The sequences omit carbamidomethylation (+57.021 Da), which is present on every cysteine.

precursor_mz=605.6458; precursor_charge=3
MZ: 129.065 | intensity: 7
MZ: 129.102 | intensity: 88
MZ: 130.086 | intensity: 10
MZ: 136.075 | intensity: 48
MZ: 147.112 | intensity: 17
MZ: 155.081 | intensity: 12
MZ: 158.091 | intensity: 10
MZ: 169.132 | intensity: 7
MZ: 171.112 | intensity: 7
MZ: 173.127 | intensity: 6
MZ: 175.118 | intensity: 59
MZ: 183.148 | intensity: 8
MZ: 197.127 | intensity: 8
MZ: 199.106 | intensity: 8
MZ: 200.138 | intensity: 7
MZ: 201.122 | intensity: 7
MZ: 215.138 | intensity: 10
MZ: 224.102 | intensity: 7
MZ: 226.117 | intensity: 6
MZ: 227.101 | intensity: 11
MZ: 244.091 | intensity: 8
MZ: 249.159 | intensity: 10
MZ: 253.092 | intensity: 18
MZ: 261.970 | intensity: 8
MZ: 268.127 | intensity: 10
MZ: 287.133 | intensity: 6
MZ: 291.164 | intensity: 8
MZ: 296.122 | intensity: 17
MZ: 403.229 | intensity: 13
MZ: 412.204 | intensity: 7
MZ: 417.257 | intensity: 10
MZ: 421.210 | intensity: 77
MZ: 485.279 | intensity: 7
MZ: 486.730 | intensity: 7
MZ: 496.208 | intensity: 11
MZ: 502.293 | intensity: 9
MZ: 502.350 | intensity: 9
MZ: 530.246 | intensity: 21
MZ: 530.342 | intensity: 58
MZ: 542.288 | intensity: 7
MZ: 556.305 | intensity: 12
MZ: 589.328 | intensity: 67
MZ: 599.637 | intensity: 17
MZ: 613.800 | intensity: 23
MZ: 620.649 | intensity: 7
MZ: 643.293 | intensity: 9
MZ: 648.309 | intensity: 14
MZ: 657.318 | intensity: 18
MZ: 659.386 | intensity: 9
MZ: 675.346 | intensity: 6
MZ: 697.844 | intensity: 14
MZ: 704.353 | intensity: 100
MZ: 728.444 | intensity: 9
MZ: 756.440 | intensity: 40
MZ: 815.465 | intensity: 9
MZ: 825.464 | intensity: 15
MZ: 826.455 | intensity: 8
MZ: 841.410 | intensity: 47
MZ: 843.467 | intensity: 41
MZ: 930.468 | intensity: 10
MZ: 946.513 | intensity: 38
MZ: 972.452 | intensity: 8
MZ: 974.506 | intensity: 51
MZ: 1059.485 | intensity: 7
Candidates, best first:
1) RLFLPESMHDSVVER 0.99
PTMs: none; Calculated monoisotopic mass: 1813.9145 Da; Error: +0.6 ppm; Bonds covered: 10 of 14; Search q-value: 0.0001; Observed mass: 1813.916 Da; Stretches of unproven order: R1-F3, P5-E6, V13-E14
Marked peaks:
y1 175.118
y3 403.229
y4 502.293
y5 589.328
y6 704.353
y7 841.410
y7(2+) 421.210
y8 972.452
y8(2+) 486.730
y9 1059.485
y9(2+) 530.246
y11(2+) 643.293
b3 417.257
b4 530.342
b6 756.440
b7 843.467
b8 974.506
b10(2+) 613.800
b11(2+) 657.318
y1-NH3 158.091
y2-NH3 287.133
y7-H2O(2+) 412.204
b7-H2O 825.464
b11-H2O(2+) 648.309
b12-H2O(2+) 697.844
a4 502.350
a6 728.444
a8 946.513
precursor-H2O(3+) 599.637
internal PE-CO 199.106
internal PE 227.101
internal HD 253.092

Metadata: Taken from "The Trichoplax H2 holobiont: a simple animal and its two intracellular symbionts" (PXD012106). The sample was sourced from Trichoplax sp. H2. Recorded for this sample: material: whole animals. Proteins were proteolysed with trypsin. Mass spectrometer: Q Exactive. Fragmentation method: HCD.